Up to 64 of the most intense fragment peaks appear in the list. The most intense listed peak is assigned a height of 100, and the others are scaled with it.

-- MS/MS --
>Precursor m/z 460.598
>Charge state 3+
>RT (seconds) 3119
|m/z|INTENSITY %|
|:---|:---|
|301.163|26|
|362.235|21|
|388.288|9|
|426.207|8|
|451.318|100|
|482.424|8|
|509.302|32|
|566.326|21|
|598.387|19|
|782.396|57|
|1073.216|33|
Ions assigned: 451.318 is y1 +K(+304.21), 598.387 is y2 +F, 362.235 is b1 +(+304.21)-G, 509.302 is b2 +F, 566.326 is b3 +G, 782.396 is b5 +TD
Suggested sequence: (+304.21)-GFGTDFK(+304.21) (prob. 99%)
Theoretical neutral mass: 1378.7742 Da | Share of listed intensity explained: 75% | Bonds covered: 5 of 6 | Protein match: Beta-hexosaminidase subunit beta (HEXB, P07686) | Species: Homo sapiens | Neutral mass: 1378.772 Da

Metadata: Organism of origin: Homo sapiens. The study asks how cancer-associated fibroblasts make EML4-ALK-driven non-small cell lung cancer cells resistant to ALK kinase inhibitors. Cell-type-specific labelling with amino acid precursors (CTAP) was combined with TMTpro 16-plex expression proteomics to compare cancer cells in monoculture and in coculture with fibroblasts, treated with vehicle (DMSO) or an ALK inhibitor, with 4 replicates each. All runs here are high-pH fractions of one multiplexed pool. The protein sample was treated with trypsin for digestion. Tandem mass spectra were obtained on Q Exactive.